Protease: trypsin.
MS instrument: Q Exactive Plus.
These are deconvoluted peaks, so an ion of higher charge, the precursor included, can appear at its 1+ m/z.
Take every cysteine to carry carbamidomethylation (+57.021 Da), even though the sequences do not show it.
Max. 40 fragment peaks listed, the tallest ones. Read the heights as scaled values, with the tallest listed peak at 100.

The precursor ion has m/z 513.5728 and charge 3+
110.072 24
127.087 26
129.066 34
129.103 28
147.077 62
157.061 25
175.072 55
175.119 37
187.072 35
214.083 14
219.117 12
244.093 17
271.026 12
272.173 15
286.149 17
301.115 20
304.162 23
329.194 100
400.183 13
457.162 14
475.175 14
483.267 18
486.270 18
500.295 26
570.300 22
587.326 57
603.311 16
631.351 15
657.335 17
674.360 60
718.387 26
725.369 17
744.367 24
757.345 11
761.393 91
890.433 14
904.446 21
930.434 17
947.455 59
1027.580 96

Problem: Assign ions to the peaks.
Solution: {"147.077": "a2", "157.061": "b2-H2O", "175.072": "b2", "175.119": "y1", "187.072": "int. GE", "244.093": "b3-H2O", "272.173": "y2", "329.194": "y3", "475.175": "b6-H2O", "483.267": "y4-NH3", "500.295": "y4", "570.300": "y5-NH3", "587.326": "y5", "657.335": "y6-NH3", "674.360": "y6", "744.367": "y7-NH3", "761.393": "y7", "890.433": "y8", "930.434": "y9-NH3", "947.455": "y9"}

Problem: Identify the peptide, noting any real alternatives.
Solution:
1. SSSSGSVGESSSK[Carbamyl]GPR	fairly high

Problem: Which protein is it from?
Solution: Keratin, type I cytoskeletal 10 (KRT10, P13645, Homo sapiens), residues 568 to 583.

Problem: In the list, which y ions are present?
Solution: y1, y2, y3, y4, y5, y6, y7, y8 and y9.

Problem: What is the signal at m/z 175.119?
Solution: For m/z 175.119, the assignment is y1: the last residue (R), charge 1+.